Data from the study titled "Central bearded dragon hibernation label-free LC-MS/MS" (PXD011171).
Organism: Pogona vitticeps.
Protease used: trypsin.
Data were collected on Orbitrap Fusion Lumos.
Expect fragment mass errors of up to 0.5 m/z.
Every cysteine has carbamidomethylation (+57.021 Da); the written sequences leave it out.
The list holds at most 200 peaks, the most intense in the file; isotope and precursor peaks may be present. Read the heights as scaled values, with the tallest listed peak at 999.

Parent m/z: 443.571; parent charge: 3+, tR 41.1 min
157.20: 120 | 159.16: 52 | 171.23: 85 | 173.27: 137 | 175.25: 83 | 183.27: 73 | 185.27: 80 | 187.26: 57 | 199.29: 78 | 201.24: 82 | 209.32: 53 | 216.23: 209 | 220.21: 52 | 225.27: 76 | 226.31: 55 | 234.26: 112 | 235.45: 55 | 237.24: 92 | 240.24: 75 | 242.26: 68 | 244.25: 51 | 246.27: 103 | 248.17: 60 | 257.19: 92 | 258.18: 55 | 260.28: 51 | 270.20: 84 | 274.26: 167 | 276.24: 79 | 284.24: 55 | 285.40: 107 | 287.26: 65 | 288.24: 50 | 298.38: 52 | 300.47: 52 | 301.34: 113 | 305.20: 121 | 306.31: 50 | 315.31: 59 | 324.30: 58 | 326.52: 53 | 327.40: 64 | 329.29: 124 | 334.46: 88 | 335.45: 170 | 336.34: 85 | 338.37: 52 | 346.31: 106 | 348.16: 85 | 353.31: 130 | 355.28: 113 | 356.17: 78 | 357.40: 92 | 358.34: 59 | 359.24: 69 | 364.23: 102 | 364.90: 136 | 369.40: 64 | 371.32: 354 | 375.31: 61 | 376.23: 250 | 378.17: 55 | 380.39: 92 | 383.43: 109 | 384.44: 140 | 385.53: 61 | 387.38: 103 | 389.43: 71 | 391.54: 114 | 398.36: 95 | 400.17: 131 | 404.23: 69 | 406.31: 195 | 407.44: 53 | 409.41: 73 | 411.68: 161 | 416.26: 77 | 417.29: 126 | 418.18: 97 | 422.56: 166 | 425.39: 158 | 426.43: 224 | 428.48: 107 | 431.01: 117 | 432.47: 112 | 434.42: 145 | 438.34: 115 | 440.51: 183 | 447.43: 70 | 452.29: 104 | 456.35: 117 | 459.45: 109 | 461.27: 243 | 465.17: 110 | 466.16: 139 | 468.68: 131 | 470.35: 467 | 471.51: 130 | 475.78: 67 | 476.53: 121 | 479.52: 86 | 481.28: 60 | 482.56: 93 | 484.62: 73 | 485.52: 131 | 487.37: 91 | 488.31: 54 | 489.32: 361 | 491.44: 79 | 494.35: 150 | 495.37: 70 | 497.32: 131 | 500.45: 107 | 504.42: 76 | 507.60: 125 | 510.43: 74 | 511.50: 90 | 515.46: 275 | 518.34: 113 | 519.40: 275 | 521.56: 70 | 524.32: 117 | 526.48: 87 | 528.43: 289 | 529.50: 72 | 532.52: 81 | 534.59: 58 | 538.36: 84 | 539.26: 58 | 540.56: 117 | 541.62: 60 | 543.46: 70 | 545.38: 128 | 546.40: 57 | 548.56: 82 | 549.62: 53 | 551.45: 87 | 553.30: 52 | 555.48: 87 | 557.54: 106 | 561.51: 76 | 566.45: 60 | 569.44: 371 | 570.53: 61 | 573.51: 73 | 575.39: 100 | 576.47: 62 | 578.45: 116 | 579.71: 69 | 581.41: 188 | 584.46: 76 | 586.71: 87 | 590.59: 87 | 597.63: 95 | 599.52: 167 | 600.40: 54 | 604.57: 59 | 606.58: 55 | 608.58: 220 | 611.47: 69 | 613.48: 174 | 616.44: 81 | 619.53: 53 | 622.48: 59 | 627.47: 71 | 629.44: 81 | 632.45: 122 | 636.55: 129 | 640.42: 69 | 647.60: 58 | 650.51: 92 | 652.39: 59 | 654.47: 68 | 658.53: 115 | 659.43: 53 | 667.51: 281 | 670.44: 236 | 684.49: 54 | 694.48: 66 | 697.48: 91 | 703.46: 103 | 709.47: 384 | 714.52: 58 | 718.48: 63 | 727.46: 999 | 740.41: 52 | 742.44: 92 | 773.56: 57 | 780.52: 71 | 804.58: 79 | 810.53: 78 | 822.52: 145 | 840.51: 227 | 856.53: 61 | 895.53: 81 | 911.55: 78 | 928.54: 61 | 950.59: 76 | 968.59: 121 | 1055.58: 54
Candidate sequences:
  LCSGAIGTVVHSK	0.99
Molecular formula: C56H97N17O18S
Calculated mass: 1327.6918 Da
Backbone bonds with an ion: 11 of 12
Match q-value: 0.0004
Source protein: Mitochondrial carrier homolog 2 (MTCH2, A0A6J0TGU7)
Protein positions: 78-90
Species: Pogona vitticeps
Order taken from the database: S12-K13
Peak annotations:
- y7, 727.46
- y4, 470.35
- y5, 569.44
- b5, 489.32
- y3, 371.32
- y11++, 528.43
- y6, 670.44
- y8, 840.51
- y12++, 608.58
- y2-H2O, 216.23
- b2, 274.26
- y4 13C, 471.51
- y10, 968.59
- y9++, 456.35
- y2, 234.26
- y5-H2O, 551.45
- b11++, 548.56
- y9, 911.55
- y5 13C, 570.53
- y11, 1055.58